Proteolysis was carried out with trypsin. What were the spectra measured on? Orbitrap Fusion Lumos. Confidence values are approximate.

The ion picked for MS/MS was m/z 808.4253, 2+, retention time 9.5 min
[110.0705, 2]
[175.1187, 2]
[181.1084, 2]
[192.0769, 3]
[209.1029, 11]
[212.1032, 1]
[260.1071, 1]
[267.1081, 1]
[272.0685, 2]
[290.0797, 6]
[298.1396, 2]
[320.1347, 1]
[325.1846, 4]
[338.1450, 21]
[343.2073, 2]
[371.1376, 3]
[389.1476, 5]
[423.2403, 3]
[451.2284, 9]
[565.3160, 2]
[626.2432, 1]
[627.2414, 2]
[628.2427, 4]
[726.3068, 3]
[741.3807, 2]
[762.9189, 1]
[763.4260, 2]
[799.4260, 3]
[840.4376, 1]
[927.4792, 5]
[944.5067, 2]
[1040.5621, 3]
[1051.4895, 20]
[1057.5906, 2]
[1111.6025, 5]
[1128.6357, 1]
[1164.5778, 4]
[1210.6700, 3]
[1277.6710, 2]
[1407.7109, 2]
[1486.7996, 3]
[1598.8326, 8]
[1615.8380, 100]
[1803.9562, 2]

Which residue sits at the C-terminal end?
R, that is, arginine.

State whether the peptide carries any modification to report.
Yes: carbamidomethylation on C2 and carbamidomethylation on C10.

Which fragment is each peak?
y1	175.1187
b2-H2O	272.0685
b2	290.0797
y3	343.2073
b3-H2O	371.1376
b3	389.1476
y6-NH3	741.3807
y8-NH3	927.4792
y8	944.5067
y9-NH3	1040.5621
y9	1057.5906
y10-NH3	1111.6025
y10	1128.6357
y11-NH3	1210.6700
y13	1486.7996
prec	1615.8380

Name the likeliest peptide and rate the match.
EC[+57.0215]VVALSVVC[+57.0215]RPAR [almost certain]

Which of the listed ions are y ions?
y1, y3, y8, y9, y10 and y13.

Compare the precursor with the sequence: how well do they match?
Calculated m/z 808.4240 implies an error of +1.6 ppm.

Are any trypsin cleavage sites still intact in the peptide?
None.

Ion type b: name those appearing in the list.
b2 and b3.